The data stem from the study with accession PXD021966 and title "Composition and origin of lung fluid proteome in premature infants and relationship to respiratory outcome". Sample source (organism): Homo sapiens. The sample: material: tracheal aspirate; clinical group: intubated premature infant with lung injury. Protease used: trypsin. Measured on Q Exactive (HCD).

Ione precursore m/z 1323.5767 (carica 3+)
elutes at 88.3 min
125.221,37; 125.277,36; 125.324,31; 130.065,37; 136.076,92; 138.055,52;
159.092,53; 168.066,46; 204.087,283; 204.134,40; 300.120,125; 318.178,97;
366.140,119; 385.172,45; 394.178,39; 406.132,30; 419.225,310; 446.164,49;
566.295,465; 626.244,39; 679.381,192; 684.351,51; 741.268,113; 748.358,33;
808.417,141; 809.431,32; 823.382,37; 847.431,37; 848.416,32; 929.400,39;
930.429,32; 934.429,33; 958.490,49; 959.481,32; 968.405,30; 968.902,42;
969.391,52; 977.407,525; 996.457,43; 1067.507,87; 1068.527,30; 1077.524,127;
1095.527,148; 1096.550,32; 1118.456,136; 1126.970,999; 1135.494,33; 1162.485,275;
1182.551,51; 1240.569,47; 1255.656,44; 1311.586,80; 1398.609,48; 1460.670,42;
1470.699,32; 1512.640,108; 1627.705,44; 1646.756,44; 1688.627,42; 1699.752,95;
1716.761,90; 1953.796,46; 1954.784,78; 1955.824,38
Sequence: FTYPTGESLVYSNWAP(+15.99)GEPNDDGGSEDC(+57.02)VEIFTNGK, probability 40%
Neutral mass: 3967.708 Da
Ions assigned:
204.134 → y2 +GK
318.178 → y3 +N
419.225 → y4 +T
566.295 → y5 +F
679.381 → y6 +I
808.417 → y7 +E
1067.507 → y9 +C(+57.02)V
1182.551 → y10 +D
1311.586 → y11 +E
1398.609 → y12 +S
1512.640 → y14 +GG
1627.705 → y15 +D
1953.796 → y18 +PND
977.407 → y18 2+
1126.970 → y21 2+ +P(+15.99)GE
1162.485 → y22 2+ +A
996.457 → b9
1095.527 → b10 +V
1716.761 → b15
968.405 → y18-H2O 2+
968.902 → y18-NH3 2+
1118.456 → y21-NH3 2+
394.178 → b3-H2O
1077.524 → b10-H2O
1240.569 → b11-H2O
1699.752 → b15-NH3
300.120 → int(P(+15.99)GE)
385.172 → int(PTGE)
626.244 → int(P(+15.99)GEPND)
136.076 → imm. Y
159.092 → imm. W
1954.784 → y18 isotope